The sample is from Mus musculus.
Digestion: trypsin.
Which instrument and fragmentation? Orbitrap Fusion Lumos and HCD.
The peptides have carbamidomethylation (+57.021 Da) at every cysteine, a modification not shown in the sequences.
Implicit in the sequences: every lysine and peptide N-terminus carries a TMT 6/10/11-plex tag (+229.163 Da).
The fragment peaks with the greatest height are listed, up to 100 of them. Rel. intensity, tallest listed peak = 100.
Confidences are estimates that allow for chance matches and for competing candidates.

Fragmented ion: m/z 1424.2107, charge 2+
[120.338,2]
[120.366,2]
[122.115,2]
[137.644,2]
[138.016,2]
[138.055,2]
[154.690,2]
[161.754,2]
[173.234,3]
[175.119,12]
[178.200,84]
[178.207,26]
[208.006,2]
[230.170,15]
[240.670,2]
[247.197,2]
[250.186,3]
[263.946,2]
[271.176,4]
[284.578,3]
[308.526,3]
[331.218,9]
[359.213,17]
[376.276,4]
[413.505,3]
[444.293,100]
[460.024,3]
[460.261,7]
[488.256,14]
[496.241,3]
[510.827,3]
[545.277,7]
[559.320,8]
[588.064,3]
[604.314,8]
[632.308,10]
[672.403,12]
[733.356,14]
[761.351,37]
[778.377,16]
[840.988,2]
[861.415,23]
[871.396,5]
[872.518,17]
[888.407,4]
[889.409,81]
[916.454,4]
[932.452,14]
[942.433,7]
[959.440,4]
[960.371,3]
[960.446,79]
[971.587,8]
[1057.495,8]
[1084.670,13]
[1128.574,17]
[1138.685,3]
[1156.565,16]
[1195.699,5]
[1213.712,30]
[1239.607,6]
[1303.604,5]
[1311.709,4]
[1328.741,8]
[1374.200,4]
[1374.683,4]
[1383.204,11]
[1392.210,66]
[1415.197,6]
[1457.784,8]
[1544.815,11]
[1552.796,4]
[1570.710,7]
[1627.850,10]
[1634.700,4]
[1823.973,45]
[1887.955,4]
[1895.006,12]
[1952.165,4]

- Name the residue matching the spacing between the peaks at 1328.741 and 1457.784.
  Gap 129.043: glutamate (E), residue mass 129.043.

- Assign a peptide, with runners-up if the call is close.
  EEGSEQAPVM[Oxidation]SEDELVSIIDGVLR, very strong

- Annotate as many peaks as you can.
  175.119 → y1
444.293 → y4
559.320 → y5
672.403 → y6
872.518 → y8
971.587 → y9
1084.670 → y10
1213.712 → y11
1328.741 → y12
1457.784 → y13
1544.815 → y14
1887.955 → y17
359.213 → b1
488.256 → b2
545.277 → b3
632.308 → b4
761.351 → b5
889.409 → b6
960.446 → b7
1057.495 → b8
1156.565 → b9
1303.604 → b10
1634.700 → b13
271.176 → y2-NH3
1195.699 → y11-H2O
1311.709 → y12-NH3
1627.850 → y15-CH4SO
1823.973 → y17-CH4SO
1895.006 → y18-CH4SO
871.396 → b6-H2O
942.433 → b7-H2O
1239.607 → b10-CH4SO
1570.710 → b13-CH4SO
331.218 → a1
460.261 → a2
604.314 → a4
733.356 → a5
861.415 → a6
932.452 → a7
1128.574 → a9
1392.210 → prec-CH4SO(2+)
1415.197 → prec-H2O(2+)
230.170 → cleaved tag

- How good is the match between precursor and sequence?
  Against the calculated m/z of 1424.2102, the error is +0.4 ppm.

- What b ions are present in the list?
  b1, b2, b3, b4, b5, b6, b7, b8, b9, b10 and b13.

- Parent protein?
  Multiple coagulation factor deficiency protein 2 homolog (Mcfd2, Q8K5B2), residues 102 to 125.

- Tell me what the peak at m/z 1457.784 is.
  Peak m/z 1457.784 -> y13: the last 13 residues (EDELVSIIDGVLR), charge 1+.